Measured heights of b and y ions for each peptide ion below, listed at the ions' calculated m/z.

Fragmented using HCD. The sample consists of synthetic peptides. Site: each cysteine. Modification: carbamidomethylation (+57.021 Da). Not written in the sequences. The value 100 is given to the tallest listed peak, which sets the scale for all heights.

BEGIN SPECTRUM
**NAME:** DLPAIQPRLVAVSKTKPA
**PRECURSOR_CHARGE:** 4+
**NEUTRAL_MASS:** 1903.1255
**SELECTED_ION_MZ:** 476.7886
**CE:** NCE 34
mass abundance assignment
187.108 100 y2
208.629 1 y4++
229.118 28 b2
272.676 3 y5++
315.203 11 y3
316.192 12 y6++
326.171 2 b3
365.727 5 y7++
401.245 3 y8++
416.250 12 y4
422.935 1 y12+++
465.621 5 y13+++
503.315 18 y14+++
507.321 1 y10++
526.995 30 y15+++
544.345 7 y5
559.345 75 y16+++
631.377 14 y6
633.898 27 y12++
697.928 20 y13++
730.446 2 y7
754.470 20 y14++
789.988 17 y15++
801.483 3 y8
END SPECTRUM

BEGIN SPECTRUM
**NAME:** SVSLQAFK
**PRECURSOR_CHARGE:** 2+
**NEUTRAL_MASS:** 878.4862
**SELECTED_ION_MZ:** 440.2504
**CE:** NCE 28
mass abundance assignment
147.113 12 y1
187.108 23 b2
274.140 5 b3
294.181 7 y2
347.200 3 y6++
365.218 6 y3
493.277 6 y4
606.361 7 y5
693.393 100 y6
END SPECTRUM

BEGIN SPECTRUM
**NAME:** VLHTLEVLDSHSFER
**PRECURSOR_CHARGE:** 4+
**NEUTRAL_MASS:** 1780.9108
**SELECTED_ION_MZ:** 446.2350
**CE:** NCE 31
mass abundance assignment
175.119 23 y1
213.160 9 b2
304.162 6 y2
330.826 3 y8+++
338.164 46 y5++
347.200 7 b6++
350.219 25 b3
381.680 71 y6++
439.194 92 y7++
451.230 10 y3
451.266 17 b4
495.736 99 y8++
523.927 12 y13+++
538.262 100 y4
545.270 27 y9++
561.621 7 y14+++
564.350 14 b5
609.791 9 y10++
666.333 4 y11++
675.321 18 y5
693.393 53 b6
716.857 9 y12++
762.353 39 y6
792.461 11 b7
877.380 55 y7
990.464 22 y8
1089.532 4 y9
1218.575 4 y10
END SPECTRUM

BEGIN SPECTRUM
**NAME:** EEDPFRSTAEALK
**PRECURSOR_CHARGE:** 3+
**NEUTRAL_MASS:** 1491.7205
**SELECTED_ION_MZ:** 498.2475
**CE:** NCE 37
mass abundance assignment
147.113 88 y1
259.092 3 b2
260.197 30 y2
316.684 4 y6++
331.234 23 y3
438.251 13 y8++
460.277 17 y4
511.785 40 y9++
531.314 17 y5
560.311 100 y10++
617.825 13 y11++
632.361 8 y6
682.346 3 y12++
719.393 14 y7
END SPECTRUM